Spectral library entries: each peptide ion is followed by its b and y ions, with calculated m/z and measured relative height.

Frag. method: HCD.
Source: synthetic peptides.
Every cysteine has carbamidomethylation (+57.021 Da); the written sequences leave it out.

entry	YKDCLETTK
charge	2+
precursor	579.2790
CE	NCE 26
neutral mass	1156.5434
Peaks
866.392 <100> [y(7)]
497.747 <40> [y(8)^2]
292.166 <24> [b(2)]
751.365 <15> [y(6)]
147.113 <11> [y(1)]
349.208 <9> [y(3)]
407.193 <8> [b(3)]
478.251 <6> [y(4)]
994.487 <6> [y(8)]
1011.445 <6> [b(8)]
248.160 <5> [y(2)]
591.335 <5> [y(5)]
809.350 <5> [b(6)]
680.307 <3> [b(5)]

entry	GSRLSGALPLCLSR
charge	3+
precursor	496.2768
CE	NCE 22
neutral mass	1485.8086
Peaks
373.205 <100> [y(6)^2]
745.403 <51> [y(6)]
742.421 <44> [b(8)]
629.337 <33> [b(7)]
535.266 <15> [y(4)]
371.714 <11> [b(8)^2]
420.240 <10> [b(9)^2]
648.350 <8> [y(5)]
315.172 <6> [b(7)^2]
429.747 <4> [y(7)^2]
375.235 <3> [y(3)]
262.151 <2> [y(2)]
476.782 <2> [b(10)^2]
556.798 <1> [b(11)^2]
593.834 <1> [y(11)^2]

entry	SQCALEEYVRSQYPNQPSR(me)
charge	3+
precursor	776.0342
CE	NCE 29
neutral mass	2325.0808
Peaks
1056.002 <100> [y(17)^2]
883.926 <54> [y(14)^2]
975.987 <45> [y(16)^2]
940.469 <44> [y(15)^2]
819.405 <23> [y(13)^2]
216.098 <21> [b(2)]
712.374 <16> [y(6)]
754.884 <12> [y(12)^2]
376.129 <8> [b(3)]
673.352 <8> [y(11)^2]
875.437 <8> [y(7)]
623.818 <7> [y(10)^2]
447.166 <5> [b(4)]
356.690 <4> [y(6)^2]
373.219 <2> [y(3)]
438.222 <2> [y(7)^2]
560.250 <2> [b(5)]
618.788 <2> [b(10)^2]

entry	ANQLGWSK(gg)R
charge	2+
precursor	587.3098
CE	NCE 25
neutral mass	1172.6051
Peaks
747.390 <100> [y(5)]
860.474 <41> [y(6)]
314.146 <33> [b(3)]
504.289 <21> [y(3)]
690.368 <18> [y(4)]
494.770 <11> [y(7)^2]
175.119 <10> [y(1)]
427.230 <10> [b(4)]
988.532 <10> [y(7)]
186.087 <8> [b(2)]
484.251 <5> [b(5)]
551.791 <4> [y(8)^2]

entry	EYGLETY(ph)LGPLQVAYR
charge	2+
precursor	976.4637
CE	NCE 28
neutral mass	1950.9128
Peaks
903.505 <100> [y(8)]
1360.666 <54> [y(11)]
1016.589 <50> [y(9)]
846.483 <46> [y(7)]
1259.618 <30> [y(10)]
409.219 <23> [y(3)]
508.288 <19> [y(4)]
350.135 <18> [b(3)]
636.346 <15> [y(5)]
175.119 <12> [y(1)]
1489.709 <12> [y(12)]
338.182 <11> [y(2)]
592.261 <6> [b(5)]
463.219 <4> [b(4)]
680.837 <4> [y(11)^2]